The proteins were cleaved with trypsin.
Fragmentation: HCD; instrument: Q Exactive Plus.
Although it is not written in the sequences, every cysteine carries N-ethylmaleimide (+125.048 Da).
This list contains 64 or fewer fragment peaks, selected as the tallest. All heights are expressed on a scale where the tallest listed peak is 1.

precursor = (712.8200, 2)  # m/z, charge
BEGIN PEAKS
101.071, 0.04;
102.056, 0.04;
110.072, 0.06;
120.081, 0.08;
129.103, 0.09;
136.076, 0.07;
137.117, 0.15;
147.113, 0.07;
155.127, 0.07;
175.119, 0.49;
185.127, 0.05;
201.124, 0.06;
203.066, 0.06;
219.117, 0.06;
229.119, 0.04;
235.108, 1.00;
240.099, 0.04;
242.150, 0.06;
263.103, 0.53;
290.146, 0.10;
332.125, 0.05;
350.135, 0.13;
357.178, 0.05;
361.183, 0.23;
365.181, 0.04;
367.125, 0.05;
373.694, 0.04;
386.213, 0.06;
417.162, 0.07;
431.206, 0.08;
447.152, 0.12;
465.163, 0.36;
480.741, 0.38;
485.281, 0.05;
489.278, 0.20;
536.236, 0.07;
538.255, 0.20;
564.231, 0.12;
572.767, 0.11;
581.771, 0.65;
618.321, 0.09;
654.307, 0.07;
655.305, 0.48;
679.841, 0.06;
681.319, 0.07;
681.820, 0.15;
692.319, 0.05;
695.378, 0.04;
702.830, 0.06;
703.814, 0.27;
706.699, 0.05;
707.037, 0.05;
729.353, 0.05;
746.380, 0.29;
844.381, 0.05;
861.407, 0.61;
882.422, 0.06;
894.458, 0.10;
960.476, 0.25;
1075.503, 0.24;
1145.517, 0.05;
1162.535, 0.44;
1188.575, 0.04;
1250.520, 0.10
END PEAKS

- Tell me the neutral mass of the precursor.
  First m/z − 1.00728, then × 2: 1423.625 Da.

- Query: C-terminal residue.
  Arginine, R.

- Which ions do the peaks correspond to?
  y1 +R at 175.12; y2 +D at 290.15; y3 +A at 361.18; y4 +K at 489.28; y5 +E at 618.32; y6 +Q at 746.38; y6^2 at 373.69; y7 +D at 861.41; y7^2 at 431.21; y8 +V at 960.48; y8^2 at 480.74; y9 +D at 1075.50; y9^2 at 538.26; y10 +S at 1162.54; y10^2 at 581.77; y11^2 +F at 655.31; b2 +DF at 263.10; b3 +S at 350.14; b4 +D at 465.16; b5 +V at 564.23; b11 at 1250.52; y6-17 at 729.35; y6-17^2 at 365.18; y7-17 at 844.38; y10-17 at 1145.52; y10-18^2 at 572.77; b3-18 at 332.13; b4-18 at 447.15; a2 at 235.11; a5 at 536.24; precursor-18^2 at 703.81; internal SD at 203.07; internal SDVD at 417.16; immonium Q at 101.07; immonium E at 102.06; immonium F at 120.08

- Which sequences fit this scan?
  DFSDVDQEKADR
Confidence in the match: 0.99

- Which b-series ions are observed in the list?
  b2, b3, b4, b5 and b11.